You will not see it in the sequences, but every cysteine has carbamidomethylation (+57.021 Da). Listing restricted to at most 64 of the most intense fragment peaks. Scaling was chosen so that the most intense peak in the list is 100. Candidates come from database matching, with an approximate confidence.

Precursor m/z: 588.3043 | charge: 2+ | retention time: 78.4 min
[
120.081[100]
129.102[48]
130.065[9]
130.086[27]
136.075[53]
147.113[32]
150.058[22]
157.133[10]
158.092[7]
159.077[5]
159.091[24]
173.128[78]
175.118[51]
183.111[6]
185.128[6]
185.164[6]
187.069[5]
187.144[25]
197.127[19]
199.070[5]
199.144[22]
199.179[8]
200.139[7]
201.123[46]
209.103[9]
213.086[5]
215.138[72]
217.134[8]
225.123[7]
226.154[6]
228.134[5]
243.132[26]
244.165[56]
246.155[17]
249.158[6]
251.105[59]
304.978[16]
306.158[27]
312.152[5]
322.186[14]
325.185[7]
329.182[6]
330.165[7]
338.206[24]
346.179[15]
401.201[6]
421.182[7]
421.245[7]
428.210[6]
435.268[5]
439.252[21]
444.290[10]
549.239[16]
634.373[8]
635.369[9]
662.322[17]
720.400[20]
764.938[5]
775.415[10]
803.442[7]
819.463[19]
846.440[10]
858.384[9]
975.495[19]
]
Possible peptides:
1. SLEALLQDMR, confident
Modifications: none | Mass error: -6.4 ppm | Share of listed intensity explained: 25% | Bonds covered: 8 of 9 | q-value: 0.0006 | Protein's organism: Mus musculus | Measured neutral mass: 1174.594 Da | Peptide ends: one end was not made by the enzyme
Annotation:
158.092 → y1-NH3
173.128 → a2
175.118 → y1
183.111 → b2-H2O
201.123 → b2
306.158 → y2
312.152 → b3-H2O
330.165 → b3
401.201 → b4
421.182 → y3
549.239 → y4
662.322 → y5
775.415 → y6
846.440 → y7
975.495 → y8

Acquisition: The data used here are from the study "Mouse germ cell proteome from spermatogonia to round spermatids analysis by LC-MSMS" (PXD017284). Source organism: Mus musculus. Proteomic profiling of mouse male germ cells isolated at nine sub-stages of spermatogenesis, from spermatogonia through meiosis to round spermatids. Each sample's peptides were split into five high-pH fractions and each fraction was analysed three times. Experimental condition: material: male germ cells; fraction: fraction 2. The protease used was trypsin. Mass spectrometer: Q Exactive HF. Fragmentation method: HCD.